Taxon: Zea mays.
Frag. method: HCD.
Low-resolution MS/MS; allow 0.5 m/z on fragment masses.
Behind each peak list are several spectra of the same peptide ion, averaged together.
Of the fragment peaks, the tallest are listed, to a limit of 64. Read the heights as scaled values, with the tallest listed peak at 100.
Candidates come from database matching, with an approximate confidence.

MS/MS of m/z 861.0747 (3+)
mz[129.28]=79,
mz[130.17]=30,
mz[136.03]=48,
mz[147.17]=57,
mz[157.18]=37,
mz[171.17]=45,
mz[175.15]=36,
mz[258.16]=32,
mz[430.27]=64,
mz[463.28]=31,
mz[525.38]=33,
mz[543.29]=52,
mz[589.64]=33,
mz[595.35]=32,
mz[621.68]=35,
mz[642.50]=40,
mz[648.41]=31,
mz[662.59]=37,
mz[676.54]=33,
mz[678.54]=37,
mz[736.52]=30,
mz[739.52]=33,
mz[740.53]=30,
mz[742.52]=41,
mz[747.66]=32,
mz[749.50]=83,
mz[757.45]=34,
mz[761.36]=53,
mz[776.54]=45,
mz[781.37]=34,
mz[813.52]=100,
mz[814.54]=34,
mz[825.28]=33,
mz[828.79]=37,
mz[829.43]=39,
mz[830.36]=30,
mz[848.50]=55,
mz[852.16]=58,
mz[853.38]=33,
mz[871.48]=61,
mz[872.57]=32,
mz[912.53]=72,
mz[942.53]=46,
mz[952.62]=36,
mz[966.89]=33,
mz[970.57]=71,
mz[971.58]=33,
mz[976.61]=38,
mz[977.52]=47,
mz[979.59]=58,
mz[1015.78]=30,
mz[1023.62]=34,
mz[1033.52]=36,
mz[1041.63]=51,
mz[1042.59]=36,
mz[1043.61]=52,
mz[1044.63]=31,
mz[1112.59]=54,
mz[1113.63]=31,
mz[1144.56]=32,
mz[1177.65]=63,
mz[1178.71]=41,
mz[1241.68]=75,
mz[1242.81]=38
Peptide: EYHLVDGGVAANNPTMVAM[Oxidation]SM[Oxidation]LTK - 99%
Modifications: oxidation on M19 and oxidation on M21
Chemical formula: C109H177N29O37S3
Calculated mass: 2580.2022 Da
Matched intensity: 42%
Bonds covered: 16 of 23
Residues the ladder does not order: E1-H3, V9-A10, S20-T23
Peak identities: 813.52: y7 | 1241.68: y11 | 912.53: y8 | 970.57: b9 or y19^2 | 430.27: b3 | 871.48: b8 | 147.17: y1 | 1112.59: b11 | 1043.61: y9 | 543.29: b4 | 1041.63: b10 | 136.03: imm(Y) | 742.52: y6 | 642.50: b5 | 1242.81: y11 M+1 | 678.54: y12^2 | 1042.59: b10 M+1 | 1023.62: b10-18 | 757.45: b6 | 595.35: y5 | 872.57: b8 M+1 | 1144.56: y10 | 1044.63: y9 M+1 | 1113.63: b11 M+1